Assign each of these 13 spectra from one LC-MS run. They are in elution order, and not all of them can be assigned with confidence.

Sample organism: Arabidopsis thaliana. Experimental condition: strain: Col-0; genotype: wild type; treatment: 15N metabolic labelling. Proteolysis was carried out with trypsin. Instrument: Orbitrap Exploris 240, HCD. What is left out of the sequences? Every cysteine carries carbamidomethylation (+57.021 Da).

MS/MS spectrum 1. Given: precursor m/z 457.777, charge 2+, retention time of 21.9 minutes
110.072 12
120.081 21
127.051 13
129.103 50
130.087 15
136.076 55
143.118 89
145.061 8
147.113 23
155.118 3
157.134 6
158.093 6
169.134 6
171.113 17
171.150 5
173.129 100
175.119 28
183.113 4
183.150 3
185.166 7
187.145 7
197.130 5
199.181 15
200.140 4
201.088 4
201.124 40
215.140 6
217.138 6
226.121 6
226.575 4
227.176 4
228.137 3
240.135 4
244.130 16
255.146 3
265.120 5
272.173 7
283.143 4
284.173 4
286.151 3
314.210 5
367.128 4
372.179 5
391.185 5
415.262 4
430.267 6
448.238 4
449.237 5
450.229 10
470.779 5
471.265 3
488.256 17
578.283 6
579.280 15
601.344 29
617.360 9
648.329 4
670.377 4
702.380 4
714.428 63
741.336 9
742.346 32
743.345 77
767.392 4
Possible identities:
1. TVLLNAQR (about even)
Ion assignments: 173.129 is a2; 714.428 is y6; 201.124 is b2; 601.344 is y5; 175.119 is y1; 488.256 is y4; 158.093 is y1-NH3; 314.210 is b3; 183.113 is b2-H2O; 286.151 is y2-NH3

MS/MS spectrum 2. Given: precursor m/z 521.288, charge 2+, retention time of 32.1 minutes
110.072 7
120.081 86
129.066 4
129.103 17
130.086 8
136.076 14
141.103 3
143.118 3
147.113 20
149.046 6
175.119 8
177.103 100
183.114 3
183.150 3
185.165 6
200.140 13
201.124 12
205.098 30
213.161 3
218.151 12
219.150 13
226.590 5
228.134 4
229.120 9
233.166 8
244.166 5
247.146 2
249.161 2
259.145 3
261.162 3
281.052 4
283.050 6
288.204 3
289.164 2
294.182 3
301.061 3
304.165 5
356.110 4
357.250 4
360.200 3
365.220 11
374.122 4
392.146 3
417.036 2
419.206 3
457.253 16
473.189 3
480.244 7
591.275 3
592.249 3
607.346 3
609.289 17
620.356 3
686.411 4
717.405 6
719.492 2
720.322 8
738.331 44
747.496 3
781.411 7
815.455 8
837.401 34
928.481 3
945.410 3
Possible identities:
1. IFSSPSYLK (about even)
Ion assignments: 120.081 is Imm-F; 147.113 is y1; 129.103 is y1-H2O; 136.076 is Imm-Y; 130.086 is y1-NH3; 233.166 is a2; 781.411 is y7; 261.162 is b2; 607.346 is y5; 928.481 is y8

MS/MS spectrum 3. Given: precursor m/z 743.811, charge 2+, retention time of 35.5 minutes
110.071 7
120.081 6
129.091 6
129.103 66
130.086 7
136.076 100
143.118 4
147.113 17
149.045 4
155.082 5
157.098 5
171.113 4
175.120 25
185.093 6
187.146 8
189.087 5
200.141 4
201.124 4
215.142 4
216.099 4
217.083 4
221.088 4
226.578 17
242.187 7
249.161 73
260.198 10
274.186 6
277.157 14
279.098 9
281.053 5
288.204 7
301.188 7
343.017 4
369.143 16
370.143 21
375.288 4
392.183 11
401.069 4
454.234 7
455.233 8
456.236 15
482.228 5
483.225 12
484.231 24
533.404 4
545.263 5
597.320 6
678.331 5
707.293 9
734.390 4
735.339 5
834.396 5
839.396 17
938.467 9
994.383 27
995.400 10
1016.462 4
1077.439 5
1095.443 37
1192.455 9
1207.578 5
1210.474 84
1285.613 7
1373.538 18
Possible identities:
1. IYDSCCPRQCK (about even)
Ion assignments: 136.076 is Imm-Y; 1210.474 is y9; 249.161 is a2; 129.103 is y1-H2O; 1095.443 is y8; 1373.538 is y10; 147.113 is y1; 277.157 is b2; 392.183 is b3; 1192.455 is y9-H2O; 279.098 is internal YD; 130.086 is y1-NH3; 1077.439 is y8-H2O

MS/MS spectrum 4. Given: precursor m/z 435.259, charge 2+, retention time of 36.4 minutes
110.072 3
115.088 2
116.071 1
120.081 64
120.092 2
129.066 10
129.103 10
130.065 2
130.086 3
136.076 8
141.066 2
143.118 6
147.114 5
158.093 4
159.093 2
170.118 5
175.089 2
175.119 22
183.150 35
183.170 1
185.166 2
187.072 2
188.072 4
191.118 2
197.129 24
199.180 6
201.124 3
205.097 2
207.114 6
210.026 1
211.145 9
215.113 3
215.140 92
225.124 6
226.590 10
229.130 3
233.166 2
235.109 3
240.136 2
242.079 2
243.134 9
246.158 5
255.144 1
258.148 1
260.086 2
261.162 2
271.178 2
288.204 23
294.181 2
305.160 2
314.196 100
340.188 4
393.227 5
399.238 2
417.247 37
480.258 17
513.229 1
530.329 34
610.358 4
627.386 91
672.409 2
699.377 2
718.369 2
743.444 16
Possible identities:
1. EIPIELR (highly likely)
Residues the ladder does not order: E1-I2
Ion assignments: 314.196 is y5(2+); 215.140 is a2; 627.386 is y5; 417.247 is y3; 183.150 is internal IP-CO; 530.329 is y4; 288.204 is y2; 175.119 is y1; 211.145 is internal IP; 243.134 is b2; 225.124 is b2-H2O; 340.188 is b3; 610.358 is y5-NH3; 158.093 is y1-NH3; 399.238 is y3-H2O; 271.178 is y2-NH3

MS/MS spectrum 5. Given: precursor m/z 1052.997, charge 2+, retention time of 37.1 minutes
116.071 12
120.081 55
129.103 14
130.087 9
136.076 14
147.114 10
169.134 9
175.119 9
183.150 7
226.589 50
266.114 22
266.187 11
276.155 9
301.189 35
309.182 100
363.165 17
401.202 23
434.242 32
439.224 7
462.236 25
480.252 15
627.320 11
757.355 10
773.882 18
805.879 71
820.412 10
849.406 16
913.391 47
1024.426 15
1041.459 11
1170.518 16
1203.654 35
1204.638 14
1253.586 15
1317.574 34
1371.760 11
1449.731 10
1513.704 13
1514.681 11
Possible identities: not identified

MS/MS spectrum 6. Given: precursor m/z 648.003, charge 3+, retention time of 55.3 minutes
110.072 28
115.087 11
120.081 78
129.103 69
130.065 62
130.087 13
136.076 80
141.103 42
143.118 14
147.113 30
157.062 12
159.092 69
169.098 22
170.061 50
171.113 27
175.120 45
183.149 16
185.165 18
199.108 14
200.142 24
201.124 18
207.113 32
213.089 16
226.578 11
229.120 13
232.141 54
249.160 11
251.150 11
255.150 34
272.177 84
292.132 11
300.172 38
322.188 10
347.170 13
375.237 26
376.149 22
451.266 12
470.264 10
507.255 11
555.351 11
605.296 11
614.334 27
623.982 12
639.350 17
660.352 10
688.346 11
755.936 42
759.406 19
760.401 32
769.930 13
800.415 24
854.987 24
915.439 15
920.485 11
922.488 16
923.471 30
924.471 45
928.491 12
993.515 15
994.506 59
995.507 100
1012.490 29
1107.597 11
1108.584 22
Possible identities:
1. LKELAPYDPDWYYIR (highly likely)
Residues the ladder does not order: L1-A5, P6-D8, Y13-I14
Ion assignments: 136.076 is Imm-Y; 159.092 is Imm-W; 175.120 is y1; 1012.490 is y7; 614.334 is y4; 800.415 is y5; 915.439 is y6; 451.266 is y3; 555.351 is b5

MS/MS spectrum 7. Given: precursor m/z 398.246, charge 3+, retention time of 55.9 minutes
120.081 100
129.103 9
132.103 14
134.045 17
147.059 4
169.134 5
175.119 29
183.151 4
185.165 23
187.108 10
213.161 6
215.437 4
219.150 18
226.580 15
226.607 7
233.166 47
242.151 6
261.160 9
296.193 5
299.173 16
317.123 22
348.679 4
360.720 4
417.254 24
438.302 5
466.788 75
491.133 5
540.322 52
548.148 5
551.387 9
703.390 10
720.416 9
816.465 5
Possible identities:
1. LFVIEIFRR (almost certain)
Residues the ladder does not order: I6-R8
Ion assignments: 120.081 is Imm-F; 466.788 is y7(2+); 540.322 is y8(2+); 233.166 is a2; 175.119 is y1; 417.254 is y6(2+); 185.165 is internal VI-CO; 703.390 is y5-NH3; 261.160 is b2; 720.416 is y5; 213.161 is internal VI; 296.193 is y4(2+)

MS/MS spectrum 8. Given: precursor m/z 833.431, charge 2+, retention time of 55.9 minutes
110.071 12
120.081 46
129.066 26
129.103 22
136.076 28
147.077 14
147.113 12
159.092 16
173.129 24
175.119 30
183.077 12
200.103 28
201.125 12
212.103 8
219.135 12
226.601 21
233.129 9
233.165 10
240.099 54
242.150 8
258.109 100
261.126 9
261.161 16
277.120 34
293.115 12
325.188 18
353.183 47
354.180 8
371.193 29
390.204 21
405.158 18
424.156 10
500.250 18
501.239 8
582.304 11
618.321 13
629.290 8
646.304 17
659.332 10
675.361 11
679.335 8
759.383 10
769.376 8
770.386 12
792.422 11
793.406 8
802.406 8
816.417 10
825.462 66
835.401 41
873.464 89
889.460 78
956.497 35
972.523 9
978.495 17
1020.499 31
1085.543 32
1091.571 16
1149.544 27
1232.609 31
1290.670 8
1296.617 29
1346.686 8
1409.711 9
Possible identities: unidentified
A peptide near this m/z would explain some peaks: EQIFEM[Oxidation]PTGGAAIMR (2+), giving 175.119 is y1; 258.109 is b2; 371.193 is b3; 675.361 is y7; 873.464 is y9; 1020.499 is y10; 1149.544 is y11

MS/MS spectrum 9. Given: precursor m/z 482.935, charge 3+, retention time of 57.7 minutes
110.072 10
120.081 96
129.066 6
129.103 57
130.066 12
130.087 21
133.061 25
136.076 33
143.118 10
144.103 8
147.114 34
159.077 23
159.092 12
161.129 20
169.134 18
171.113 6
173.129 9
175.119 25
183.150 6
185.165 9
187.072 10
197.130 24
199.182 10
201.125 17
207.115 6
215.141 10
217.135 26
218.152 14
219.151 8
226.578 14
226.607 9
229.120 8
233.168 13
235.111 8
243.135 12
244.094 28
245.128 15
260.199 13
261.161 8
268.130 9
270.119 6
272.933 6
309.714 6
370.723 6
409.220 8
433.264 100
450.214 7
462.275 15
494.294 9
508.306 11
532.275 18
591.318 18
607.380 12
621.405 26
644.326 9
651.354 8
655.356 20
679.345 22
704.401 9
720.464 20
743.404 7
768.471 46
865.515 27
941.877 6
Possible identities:
1. DALKESVLEMLAK (highly likely)
Residues the ladder does not order: D1-A2, L3-S6, M10-L11
Ion assignments: 129.103 is y1-H2O; 147.114 is y1; 159.077 is a2; 130.087 is y1-NH3; 591.318 is y5; 201.125 is y2-NH3; 462.275 is y4; 218.152 is y2; 187.072 is b2; 704.401 is y6; 644.326 is b6; 743.404 is b7

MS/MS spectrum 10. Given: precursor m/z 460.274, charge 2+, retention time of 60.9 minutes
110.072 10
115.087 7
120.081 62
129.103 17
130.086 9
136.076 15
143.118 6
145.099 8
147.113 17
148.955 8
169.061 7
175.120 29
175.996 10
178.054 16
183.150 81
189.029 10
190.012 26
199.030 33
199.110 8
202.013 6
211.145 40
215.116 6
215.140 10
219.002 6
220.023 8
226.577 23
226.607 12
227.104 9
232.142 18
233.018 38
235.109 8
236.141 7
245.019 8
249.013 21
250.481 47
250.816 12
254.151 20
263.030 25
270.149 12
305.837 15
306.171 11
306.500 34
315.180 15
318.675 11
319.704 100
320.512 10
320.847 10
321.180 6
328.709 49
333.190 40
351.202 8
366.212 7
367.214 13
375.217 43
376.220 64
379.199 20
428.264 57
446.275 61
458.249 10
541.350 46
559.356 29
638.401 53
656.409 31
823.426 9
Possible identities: none found

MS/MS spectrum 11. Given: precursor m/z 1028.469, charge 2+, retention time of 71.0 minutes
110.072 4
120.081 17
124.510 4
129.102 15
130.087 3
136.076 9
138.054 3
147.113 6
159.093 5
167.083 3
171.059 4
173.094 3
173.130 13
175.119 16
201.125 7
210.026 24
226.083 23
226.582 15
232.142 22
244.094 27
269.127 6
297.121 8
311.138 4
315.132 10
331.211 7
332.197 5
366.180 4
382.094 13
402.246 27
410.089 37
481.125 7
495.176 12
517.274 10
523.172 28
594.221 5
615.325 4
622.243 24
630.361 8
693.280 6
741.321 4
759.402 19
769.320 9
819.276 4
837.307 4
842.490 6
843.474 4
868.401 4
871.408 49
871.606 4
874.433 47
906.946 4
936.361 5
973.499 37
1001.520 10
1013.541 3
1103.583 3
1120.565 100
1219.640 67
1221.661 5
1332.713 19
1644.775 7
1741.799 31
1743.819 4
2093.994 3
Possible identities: unidentified

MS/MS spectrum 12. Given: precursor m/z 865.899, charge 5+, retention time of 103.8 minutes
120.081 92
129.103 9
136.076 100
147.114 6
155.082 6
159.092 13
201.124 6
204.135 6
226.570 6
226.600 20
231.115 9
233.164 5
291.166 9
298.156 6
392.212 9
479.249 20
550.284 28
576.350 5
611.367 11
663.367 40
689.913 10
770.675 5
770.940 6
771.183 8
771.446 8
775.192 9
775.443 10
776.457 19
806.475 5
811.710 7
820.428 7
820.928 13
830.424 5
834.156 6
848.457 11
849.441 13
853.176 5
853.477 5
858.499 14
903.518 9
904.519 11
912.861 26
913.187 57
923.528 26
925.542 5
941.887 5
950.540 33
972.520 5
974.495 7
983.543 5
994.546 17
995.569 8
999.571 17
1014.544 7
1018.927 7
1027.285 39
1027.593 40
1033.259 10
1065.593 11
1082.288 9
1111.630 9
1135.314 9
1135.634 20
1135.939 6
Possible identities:
1. WKDKPVALSIVQARLVGLAHFSVGYIFTYAAFLIASTSGK (highly likely)
Residues the ladder does not order: W1-S22, V23-G24
Ion assignments: 136.076 is Imm-Y; 120.081 is Imm-F; 913.187 is b25(3+) iso1; 663.367 is y7; 950.540 is b26(3+); 550.284 is y6; 912.861 is b25(3+); 923.528 is y9; 479.249 is y5; 776.457 is y8; 994.546 is y10; 999.571 is b27(3+); 858.499 is b24(3+); 159.092 is Imm-W; 1065.593 is y11; 1033.259 is b28(3+); 291.166 is y3; 392.212 is y4; 129.103 is y1-H2O; 201.124 is internal LS; 204.135 is y2; 147.114 is y1; 298.156 is b2-NH3; 806.475 is b22(3+)

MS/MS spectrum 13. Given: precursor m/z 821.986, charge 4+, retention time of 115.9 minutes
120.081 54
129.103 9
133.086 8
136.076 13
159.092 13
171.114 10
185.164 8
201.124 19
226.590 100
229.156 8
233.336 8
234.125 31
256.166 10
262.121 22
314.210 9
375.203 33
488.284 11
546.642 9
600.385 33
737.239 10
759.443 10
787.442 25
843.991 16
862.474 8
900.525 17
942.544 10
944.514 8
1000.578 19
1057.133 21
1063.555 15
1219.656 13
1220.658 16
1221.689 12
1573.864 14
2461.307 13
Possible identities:
1. NFLLSIASGGLVLTVIIGVVVGVSNFDPVKRT (highly likely)
Residues the ladder does not order: N1-F2, S5-A7, S8-V12, T14-V15, G18-V21, G22-V23, S24-N25, F26-D27, P28-T32
Ion assignments: 120.081 is Imm-F; 375.203 is b3; 600.385 is y5; 234.125 is a2; 787.442 is y15(2+); 262.121 is b2; 1057.133 is y20(2+); 201.124 is internal LS; 1000.578 is y19(2+); 900.525 is y17(2+); 1220.658 is y11 iso1; 843.991 is y16(2+); 1063.555 is y9; 1573.864 is y15; 1219.656 is y11; 488.284 is b4; 256.166 is internal GVV; 171.114 is internal GL; 759.443 is b7; 314.210 is internal LLS; 862.474 is y7